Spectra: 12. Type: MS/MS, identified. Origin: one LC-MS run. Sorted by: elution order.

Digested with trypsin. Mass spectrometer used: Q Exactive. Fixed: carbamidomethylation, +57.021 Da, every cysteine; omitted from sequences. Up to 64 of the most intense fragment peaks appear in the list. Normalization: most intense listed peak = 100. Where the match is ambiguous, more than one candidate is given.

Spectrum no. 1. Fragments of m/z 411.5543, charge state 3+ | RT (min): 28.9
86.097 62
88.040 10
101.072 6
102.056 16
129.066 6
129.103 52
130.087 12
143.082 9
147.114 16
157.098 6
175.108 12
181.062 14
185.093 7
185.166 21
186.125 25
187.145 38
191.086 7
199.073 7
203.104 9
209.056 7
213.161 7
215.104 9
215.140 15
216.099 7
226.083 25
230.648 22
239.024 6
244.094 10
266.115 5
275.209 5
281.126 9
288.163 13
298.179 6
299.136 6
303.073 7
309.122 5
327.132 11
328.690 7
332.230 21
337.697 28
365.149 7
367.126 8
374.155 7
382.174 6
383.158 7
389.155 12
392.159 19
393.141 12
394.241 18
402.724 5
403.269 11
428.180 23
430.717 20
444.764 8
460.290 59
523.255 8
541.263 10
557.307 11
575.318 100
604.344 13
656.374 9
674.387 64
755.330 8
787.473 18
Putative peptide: ENTTIVDGAGKK, 99%
Modified residues: none
Elemental formula: C51H89N15O20
Backbone bonds with an ion: 10 of 11
Order not shown by the fragments: E1-N2
Assignments: imm L/I = 86.10 | imm D = 88.04 | internal GA-28 = 101.07 | a_1 = 102.06 | internal GA = 129.07 | y_1-18 = 129.10 | y_1-17 = 130.09 | y_1 = 147.11 | internal TT-28 = 175.11 | internal TT-18 = 185.09 | internal IV-28 = 185.17 | internal GK = 186.13 | internal TI-28 = 187.15 | internal TT = 203.10 | internal IV = 213.16 | internal VD = 215.10 | internal TI = 215.14 | a_2 = 216.10 | b_2-18 = 226.08 | y_5^2 = 230.65 | b_2 = 244.09 | y_2 = 275.21 | y_6^2 = 288.16 | b_3-18 = 327.13 | y_7-18^2 = 328.69 | y_3 = 332.23 | y_7^2 = 337.70 | y_8^2 = 394.24 | y_4 = 403.27 | b_4-18 = 428.18 | y_9^2 = 444.76 | y_5 = 460.29 | b_5-18 = 541.26 | y_6-18 = 557.31 | y_6 = 575.32 | y_7-18 = 656.37 | y_7 = 674.39 | y_8 = 787.47

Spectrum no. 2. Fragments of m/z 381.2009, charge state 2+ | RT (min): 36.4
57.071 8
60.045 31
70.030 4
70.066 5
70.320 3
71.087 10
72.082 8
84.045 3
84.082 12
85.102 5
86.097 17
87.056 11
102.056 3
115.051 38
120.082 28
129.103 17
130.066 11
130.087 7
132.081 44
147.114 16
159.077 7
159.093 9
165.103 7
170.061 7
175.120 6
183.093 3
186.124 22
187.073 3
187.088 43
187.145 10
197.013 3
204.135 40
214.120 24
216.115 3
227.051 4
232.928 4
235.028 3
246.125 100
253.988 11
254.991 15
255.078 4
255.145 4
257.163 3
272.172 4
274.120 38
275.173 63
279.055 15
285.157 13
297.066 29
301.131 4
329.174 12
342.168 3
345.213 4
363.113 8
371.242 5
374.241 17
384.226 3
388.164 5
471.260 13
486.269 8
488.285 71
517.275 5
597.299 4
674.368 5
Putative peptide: SWNVAGK, 99%
Modified residues: none
Elemental formula: C34H52N10O10
Backbone bonds with an ion: 6 of 6
Order not shown by the fragments: none
Assignments: a_1 = 60.05 | imm V = 72.08 | imm K-17 = 84.08 | imm N = 87.06 | y_1-18 = 129.10 | y_1-17 = 130.09 | y_1 = 147.11 | imm W = 159.09 | y_2-18 = 186.12 | y_2 = 204.14 | internal NV = 214.12 | a_2 = 246.13 | y_3-18 = 257.16 | b_2 = 274.12 | y_3 = 275.17 | internal NVA = 285.16 | internal WN = 301.13 | y_6-17^2 = 329.17 | y_4 = 374.24 | b_3 = 388.16 | y_5-17 = 471.26 | y_5 = 488.29 | y_6 = 674.37

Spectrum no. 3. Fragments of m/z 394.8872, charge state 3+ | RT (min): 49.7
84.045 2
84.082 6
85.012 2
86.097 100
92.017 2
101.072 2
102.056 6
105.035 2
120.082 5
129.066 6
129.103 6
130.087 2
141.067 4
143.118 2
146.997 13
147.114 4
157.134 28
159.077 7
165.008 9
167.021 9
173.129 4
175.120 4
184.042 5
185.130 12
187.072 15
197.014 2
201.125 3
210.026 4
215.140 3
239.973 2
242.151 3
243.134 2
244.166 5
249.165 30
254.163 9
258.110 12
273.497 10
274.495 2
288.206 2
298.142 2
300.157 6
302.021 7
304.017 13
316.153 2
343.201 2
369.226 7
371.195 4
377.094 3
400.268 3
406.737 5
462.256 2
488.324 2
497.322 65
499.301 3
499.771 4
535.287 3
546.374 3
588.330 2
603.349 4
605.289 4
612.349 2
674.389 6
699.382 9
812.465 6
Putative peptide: LAGELSDPRPK, 99%
Modified residues: none
Elemental formula: C51H87N15O17
Backbone bonds with an ion: 10 of 10
Order not shown by the fragments: none
Assignments: imm E-18 = 84.05 | imm K-17 = 84.08 | imm L/I = 86.10 | internal AG-28 = 101.07 | imm E = 102.06 | internal AG = 129.07 | y_1-18 = 129.10 | y_1-17 = 130.09 | y_1 = 147.11 | a_2 = 157.13 | internal GE-28 = 159.08 | internal LS-28 = 173.13 | b_2 = 185.13 | internal GE = 187.07 | internal LS = 201.13 | internal EL-28 = 215.14 | b_3 = 242.15 | internal EL = 243.13 | y_2 = 244.17 | y_4^2 = 249.17 | internal PR = 254.16 | internal AGE = 258.11 | internal LSD-18 = 298.14 | internal GEL = 300.16 | internal LSD = 316.15 | a_4 = 343.20 | b_4 = 371.20 | y_3 = 400.27 | y_7^2 = 406.74 | y_8-18^2 = 462.26 | y_4 = 497.32 | y_9^2 = 499.77 | y_10^2 = 535.29 | y_5 = 612.35 | y_6 = 699.38 | y_7 = 812.47

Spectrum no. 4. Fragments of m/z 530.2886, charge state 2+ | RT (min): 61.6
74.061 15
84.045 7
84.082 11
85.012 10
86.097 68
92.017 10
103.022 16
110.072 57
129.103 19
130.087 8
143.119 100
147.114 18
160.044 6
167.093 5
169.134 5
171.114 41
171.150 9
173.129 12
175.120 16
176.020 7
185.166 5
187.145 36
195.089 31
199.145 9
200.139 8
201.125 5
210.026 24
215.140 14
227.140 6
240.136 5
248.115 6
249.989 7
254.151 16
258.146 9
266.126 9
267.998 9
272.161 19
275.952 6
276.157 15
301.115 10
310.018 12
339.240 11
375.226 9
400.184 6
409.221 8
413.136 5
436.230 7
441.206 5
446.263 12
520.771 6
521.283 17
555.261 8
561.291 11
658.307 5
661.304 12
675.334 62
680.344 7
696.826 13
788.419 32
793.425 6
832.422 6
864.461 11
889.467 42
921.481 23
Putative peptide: GLTLNDAVEK, 99%
Modified residues: none
Elemental formula: C45H78N12O17
Backbone bonds with an ion: 8 of 9
Order not shown by the fragments: G1-L2
Assignments: imm T = 74.06 | imm E-18 = 84.05 | imm K-17 = 84.08 | imm L/I = 86.10 | y_1-18 = 129.10 | y_1-17 = 130.09 | a_2 = 143.12 | y_1 = 147.11 | b_2 = 171.11 | internal LT-28 = 187.15 | internal LT = 215.14 | b_3-18 = 254.15 | y_2-18 = 258.15 | b_3 = 272.16 | y_2 = 276.16 | internal NDA = 301.12 | y_3 = 375.23 | internal NDAV = 400.18 | y_8-18^2 = 436.23 | y_4 = 446.26 | p-18^2 = 521.28 | y_5 = 561.29 | y_6-17 = 658.31 | y_6 = 675.33 | y_7 = 788.42 | y_8 = 889.47

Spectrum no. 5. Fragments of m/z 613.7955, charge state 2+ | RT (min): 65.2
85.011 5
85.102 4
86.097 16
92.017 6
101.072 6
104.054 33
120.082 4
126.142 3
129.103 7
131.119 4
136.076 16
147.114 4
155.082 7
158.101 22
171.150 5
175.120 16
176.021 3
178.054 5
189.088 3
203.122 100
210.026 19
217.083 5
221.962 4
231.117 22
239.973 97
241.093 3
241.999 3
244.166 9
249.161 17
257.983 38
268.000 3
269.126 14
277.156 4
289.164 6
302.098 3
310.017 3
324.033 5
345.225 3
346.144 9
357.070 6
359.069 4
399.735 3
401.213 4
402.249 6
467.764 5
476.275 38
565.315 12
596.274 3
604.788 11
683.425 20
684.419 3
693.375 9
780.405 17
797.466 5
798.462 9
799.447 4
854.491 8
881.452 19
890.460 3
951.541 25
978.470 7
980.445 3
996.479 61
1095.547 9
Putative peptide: MVDTSQYINR, 99%
Modified residues: none
Elemental formula: C51H83N15O18S
Backbone bonds with an ion: 9 of 9
Order not shown by the fragments: none
Assignments: imm L/I = 86.10 | imm Q = 101.07 | imm M = 104.05 | imm Y = 136.08 | y_1 = 175.12 | internal TS = 189.09 | a_2 = 203.12 | internal DT = 217.08 | b_2 = 231.12 | internal YI-28 = 249.16 | internal YI = 277.16 | y_2 = 289.16 | b_3 = 346.14 | y_3 = 402.25 | y_4 = 565.32 | p-18^2 = 604.79 | y_5 = 693.38 | y_6 = 780.41 | y_7 = 881.45 | y_8-18 = 978.47 | y_8 = 996.48 | y_9 = 1095.55

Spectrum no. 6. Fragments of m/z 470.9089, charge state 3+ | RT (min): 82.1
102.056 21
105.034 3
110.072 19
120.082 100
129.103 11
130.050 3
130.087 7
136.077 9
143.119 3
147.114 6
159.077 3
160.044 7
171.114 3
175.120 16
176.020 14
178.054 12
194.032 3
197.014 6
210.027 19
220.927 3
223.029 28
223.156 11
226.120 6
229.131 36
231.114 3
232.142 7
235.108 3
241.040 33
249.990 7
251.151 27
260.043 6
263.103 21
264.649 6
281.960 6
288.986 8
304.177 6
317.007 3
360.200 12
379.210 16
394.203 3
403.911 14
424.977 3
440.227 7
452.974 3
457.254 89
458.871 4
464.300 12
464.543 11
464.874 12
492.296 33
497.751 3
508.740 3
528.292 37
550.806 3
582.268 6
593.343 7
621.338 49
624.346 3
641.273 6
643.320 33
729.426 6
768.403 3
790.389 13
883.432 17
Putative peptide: HLAGLEFDAPQGR, 99%
Modified residues: none
Elemental formula: C62H95N19O19
Backbone bonds with an ion: 10 of 12
Order not shown by the fragments: H1-L2, A3-G4
Assignments: imm E = 102.06 | imm H = 110.07 | imm F = 120.08 | internal GL-28 = 143.12 | internal GL = 171.11 | y_1 = 175.12 | a_2 = 223.16 | internal PQ = 226.12 | y_4^2 = 229.13 | y_2 = 232.14 | internal FD-28 = 235.11 | b_2 = 251.15 | internal FD = 263.10 | y_5^2 = 264.65 | b_3-18 = 304.18 | y_3 = 360.20 | b_4 = 379.21 | y_4-17 = 440.23 | y_4 = 457.25 | a_5 = 464.30 | b_5 = 492.30 | y_5 = 528.29 | a_6 = 593.34 | b_6 = 621.34 | y_6 = 643.32 | b_7 = 768.40 | y_7 = 790.39 | b_8 = 883.43

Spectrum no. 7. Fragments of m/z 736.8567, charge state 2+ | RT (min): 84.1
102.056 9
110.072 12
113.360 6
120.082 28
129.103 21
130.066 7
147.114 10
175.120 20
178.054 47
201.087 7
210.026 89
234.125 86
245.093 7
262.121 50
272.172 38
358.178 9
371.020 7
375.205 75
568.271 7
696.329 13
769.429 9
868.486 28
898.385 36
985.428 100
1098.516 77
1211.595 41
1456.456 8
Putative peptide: NFLLSSDQTYER, 99%
Modified residues: none
Elemental formula: C64H97N17O23
Backbone bonds with an ion: 7 of 11
Order not shown by the fragments: N1-F2, S6-D7, T9-E11
Assignments: imm E = 102.06 | imm F = 120.08 | y_1 = 175.12 | a_2 = 234.13 | b_2-17 = 245.09 | b_2 = 262.12 | b_3-17 = 358.18 | b_3 = 375.21 | y_4 = 568.27 | y_5 = 696.33 | y_7 = 898.39 | y_8 = 985.43 | y_9 = 1098.52 | y_10 = 1211.60

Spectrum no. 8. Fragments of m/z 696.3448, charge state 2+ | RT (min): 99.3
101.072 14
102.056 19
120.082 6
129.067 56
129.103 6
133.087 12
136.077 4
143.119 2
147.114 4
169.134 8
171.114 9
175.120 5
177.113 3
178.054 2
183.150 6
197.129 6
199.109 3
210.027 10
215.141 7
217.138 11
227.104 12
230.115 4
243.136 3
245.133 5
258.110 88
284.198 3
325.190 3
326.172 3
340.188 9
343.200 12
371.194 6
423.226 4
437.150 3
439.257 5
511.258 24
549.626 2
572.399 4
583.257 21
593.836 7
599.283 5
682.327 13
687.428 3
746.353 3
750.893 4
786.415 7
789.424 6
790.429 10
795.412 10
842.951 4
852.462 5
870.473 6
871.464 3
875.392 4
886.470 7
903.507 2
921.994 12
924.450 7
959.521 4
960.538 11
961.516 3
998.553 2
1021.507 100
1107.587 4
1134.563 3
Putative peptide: GAEIPEIVCFEK, 99%
Modified residues: only the fixed ones
Elemental formula: C62H98N14O20S
Backbone bonds with an ion: 9 of 11
Order not shown by the fragments: G1-A2, F10-E11
Assignments: a_2 = 101.07 | imm E = 102.06 | imm F = 120.08 | b_2 = 129.07 | y_1-18 = 129.10 | y_1 = 147.11 | internal PE-28 = 199.11 | internal EI-28 = 215.14 | internal PE = 227.10 | a_3 = 230.12 | internal EI = 243.14 | b_3 = 258.11 | internal EIP = 340.19 | a_4 = 343.20 | b_4 = 371.19 | y_3 = 423.23 | internal CFE = 437.15 | internal PEIV = 439.26 | y_8^2 = 511.26 | y_4 = 583.26 | y_5 = 682.33 | internal PEIVCF = 746.35 | y_6 = 795.41 | y_7 = 924.45 | y_8 = 1021.51

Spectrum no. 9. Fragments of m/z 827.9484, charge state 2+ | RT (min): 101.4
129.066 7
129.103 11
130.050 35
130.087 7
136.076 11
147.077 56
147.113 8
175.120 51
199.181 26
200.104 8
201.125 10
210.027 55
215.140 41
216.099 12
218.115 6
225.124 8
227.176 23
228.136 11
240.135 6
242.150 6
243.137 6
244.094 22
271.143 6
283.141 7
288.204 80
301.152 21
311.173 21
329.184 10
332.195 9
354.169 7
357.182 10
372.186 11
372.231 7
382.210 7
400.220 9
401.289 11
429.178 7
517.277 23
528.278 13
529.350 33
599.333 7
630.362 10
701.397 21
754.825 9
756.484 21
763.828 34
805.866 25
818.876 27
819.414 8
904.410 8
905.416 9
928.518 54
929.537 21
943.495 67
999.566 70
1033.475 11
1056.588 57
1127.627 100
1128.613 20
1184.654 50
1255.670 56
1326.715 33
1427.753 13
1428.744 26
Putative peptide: AGVTAQALNQAINDIR, 99%
Modified residues: none
Elemental formula: C69H119N23O24
Backbone bonds with an ion: 12 of 15
Order not shown by the fragments: A1-G2, N9-Q10, N13-D14
Assignments: b_2 = 129.07 | y_1 = 175.12 | b_3 = 228.14 | internal AQA = 271.14 | internal TAQ-18 = 283.14 | y_2 = 288.20 | internal TAQ = 301.15 | b_4-18 = 311.17 | b_4 = 329.18 | internal TAQA = 372.19 | b_5-18 = 382.21 | b_5 = 400.22 | y_4 = 517.28 | b_6 = 528.28 | y_5 = 630.36 | y_6 = 701.40 | y_8 = 943.50 | y_9 = 1056.59 | y_10 = 1127.63 | y_11 = 1255.67 | y_12 = 1326.72 | y_13 = 1427.75
Likely co-fragmented peptide: LLDQGQAGDNIGALLR, charge 2, m/z 827.45; its peaks: b_2 = 227.18 | y_3 = 401.29 | y_5 = 529.35 | y_9 = 928.52 | y_10 = 999.57

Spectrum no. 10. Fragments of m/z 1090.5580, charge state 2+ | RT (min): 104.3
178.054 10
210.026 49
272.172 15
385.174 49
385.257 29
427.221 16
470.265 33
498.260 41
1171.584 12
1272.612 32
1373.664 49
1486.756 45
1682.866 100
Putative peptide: LPSEAPVLTTANEDEIDLPR, 90%
Modified residues: none
Elemental formula: C94H154N24O35
Backbone bonds with an ion: 7 of 19
Order not shown by the fragments: L1-E4, P6-V7, T10-D17, P19-R20
Assignments: y_2 = 272.17 | internal PSEA = 385.17 | y_3 = 385.26 | b_4 = 427.22 | a_5 = 470.27 | b_5 = 498.26 | y_11 = 1272.61 | y_12 = 1373.66 | y_13 = 1486.76 | y_15 = 1682.87

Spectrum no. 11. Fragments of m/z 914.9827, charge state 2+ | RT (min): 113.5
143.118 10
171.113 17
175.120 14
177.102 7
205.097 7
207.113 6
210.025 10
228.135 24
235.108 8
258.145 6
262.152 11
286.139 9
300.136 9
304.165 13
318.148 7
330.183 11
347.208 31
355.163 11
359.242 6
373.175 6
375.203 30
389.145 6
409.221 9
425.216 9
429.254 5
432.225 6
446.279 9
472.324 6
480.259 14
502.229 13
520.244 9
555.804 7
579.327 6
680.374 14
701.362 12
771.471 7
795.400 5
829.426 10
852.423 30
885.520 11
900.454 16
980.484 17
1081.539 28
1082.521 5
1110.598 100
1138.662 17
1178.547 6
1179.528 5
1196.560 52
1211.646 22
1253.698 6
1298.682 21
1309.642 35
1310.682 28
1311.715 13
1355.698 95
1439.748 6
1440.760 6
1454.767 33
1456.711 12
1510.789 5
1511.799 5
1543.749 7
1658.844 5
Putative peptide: AVGFVGSTPIAQYIYSR, 99%
Modified residues: none
Elemental formula: C85H129N21O24
Backbone bonds with an ion: 13 of 16
Order not shown by the fragments: A1-V2, P9-I10, Y13-I14
Assignments: a_2 = 143.12 | b_2 = 171.11 | y_1 = 175.12 | internal GF-28 = 177.10 | internal GF = 205.10 | b_3 = 228.14 | y_2 = 262.15 | internal STP = 286.14 | internal VGF = 304.17 | a_4 = 347.21 | b_4 = 375.20 | y_3 = 425.22 | y_9^2 = 555.80 | y_5 = 701.36 | y_6 = 829.43 | y_7 = 900.45 | y_9 = 1110.60 | y_10 = 1211.65 | y_11 = 1298.68 | y_12 = 1355.70 | y_13 = 1454.77 | y_15 = 1658.84

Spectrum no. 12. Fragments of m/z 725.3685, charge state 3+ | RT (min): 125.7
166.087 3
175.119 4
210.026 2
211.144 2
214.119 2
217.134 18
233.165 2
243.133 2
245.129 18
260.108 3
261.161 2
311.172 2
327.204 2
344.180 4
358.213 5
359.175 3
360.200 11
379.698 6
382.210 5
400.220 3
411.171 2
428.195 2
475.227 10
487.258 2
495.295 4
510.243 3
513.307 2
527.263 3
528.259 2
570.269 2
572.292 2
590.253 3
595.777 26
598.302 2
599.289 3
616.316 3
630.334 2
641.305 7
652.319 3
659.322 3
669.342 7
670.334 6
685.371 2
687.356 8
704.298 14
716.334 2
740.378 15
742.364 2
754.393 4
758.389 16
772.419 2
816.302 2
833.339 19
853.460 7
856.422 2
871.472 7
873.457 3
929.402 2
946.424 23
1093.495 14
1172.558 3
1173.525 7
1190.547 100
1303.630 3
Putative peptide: QMVSVAAALIPFLENDDANR, 99%
Modified residues: none
Elemental formula: C94H152N26O31S
Backbone bonds with an ion: 15 of 19
Order not shown by the fragments: Q1-M2, S4-A6, A18-N19
Assignments: y_1 = 175.12 | internal IP = 211.14 | internal AAA = 214.12 | internal PF-28 = 217.13 | internal FL-28 = 233.17 | internal LE = 243.13 | internal PF = 245.13 | b_2 = 260.11 | internal FL = 261.16 | internal AAAL = 327.20 | internal IPF = 358.21 | b_3 = 359.18 | y_3 = 360.20 | b_4-18 = 428.20 | y_4 = 475.23 | internal PFLE = 487.26 | b_5-18 = 527.26 | y_5 = 590.25 | y_10^2 = 595.78 | b_6-18 = 598.30 | b_6-17 = 599.29 | b_6 = 616.32 | y_11^2 = 652.32 | b_7-18 = 669.34 | b_7 = 687.36 | y_6 = 704.30 | b_8-18 = 740.38 | b_8 = 758.39 | y_7 = 833.34 | b_9-18 = 853.46 | b_9 = 871.47 | y_8-17 = 929.40 | y_8 = 946.42 | y_9 = 1093.50 | y_10-17 = 1173.53 | y_10 = 1190.55 | y_11 = 1303.63